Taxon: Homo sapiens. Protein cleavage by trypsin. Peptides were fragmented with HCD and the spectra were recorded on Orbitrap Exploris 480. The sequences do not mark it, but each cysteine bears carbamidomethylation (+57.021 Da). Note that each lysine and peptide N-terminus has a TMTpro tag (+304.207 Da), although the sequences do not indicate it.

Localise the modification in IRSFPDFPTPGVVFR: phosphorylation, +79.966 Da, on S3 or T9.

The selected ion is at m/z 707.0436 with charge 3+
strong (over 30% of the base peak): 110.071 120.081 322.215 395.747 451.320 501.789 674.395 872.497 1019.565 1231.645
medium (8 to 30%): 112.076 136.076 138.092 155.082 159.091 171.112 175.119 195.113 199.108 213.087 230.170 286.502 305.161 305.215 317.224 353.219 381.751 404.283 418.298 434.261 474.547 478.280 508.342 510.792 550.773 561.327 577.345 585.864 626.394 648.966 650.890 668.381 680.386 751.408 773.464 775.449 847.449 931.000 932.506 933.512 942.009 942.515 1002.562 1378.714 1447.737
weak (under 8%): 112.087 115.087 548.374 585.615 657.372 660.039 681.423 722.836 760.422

S3 carries the modification: IRS[Phospho]FPDFPTPGVVFR. Judged by y8 at 872.497, y9 at 1019.565 and y11 at 1231.645, the fit is to S3 and not to T9.

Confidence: very high
Matched peaks: imm. R-NH3 at 112.087 | imm. F at 120.081 | int PG at 155.082 | int PT-CO at 171.112 | y1 at 175.119 | int PT at 199.108 | int PD at 213.087 | y2-NH3 at 305.161 | cleaved tag at 305.215 | b3-H3PO4^2 at 322.215 | int PGVV at 353.219 | b4-H3PO4^2 at 395.747 | b1 at 418.298 | b6-H3PO4^2 at 501.789 | b6^2 at 550.773 | y5 at 577.345 | y6-NH3 at 657.372 | y6 at 674.395 | b11-H3PO4^2 at 751.408 | y7 at 775.449 | y8 at 872.497 | b6-H3PO4 at 1002.562 | y9 at 1019.565 | y11 at 1231.645 | y12 at 1378.714 | y13-H3PO4 at 1447.737